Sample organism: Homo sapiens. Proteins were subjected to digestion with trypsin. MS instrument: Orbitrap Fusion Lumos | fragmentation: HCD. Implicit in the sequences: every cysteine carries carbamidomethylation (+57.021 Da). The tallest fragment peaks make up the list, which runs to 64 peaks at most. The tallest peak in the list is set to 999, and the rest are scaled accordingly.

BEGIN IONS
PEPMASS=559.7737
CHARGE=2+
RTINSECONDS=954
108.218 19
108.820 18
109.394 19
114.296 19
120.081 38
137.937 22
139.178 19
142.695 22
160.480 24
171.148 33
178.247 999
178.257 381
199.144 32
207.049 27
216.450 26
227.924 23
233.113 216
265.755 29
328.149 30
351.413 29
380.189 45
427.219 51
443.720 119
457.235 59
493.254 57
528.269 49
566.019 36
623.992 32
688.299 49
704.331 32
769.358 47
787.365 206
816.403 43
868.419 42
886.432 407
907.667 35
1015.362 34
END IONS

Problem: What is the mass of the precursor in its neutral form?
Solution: Result 1117.533 Da; calc: (m/z − 1.00728) × 2.

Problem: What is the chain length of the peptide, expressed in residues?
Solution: Its length is 10 residues.

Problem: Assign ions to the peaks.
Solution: 233.113 [y2 +VD]; 328.149 [b3 +TPE]; 427.219 [b4 +V]; 528.269 [b5 +T]; 688.299 [b6 +C]; 787.365 [b7 +V]; 886.432 [b8 +V]; 769.358 [b7-H2O]; 868.419 [b8-H2O]

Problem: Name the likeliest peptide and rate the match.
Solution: TPEVTCVVVD
ID confidence: 0.99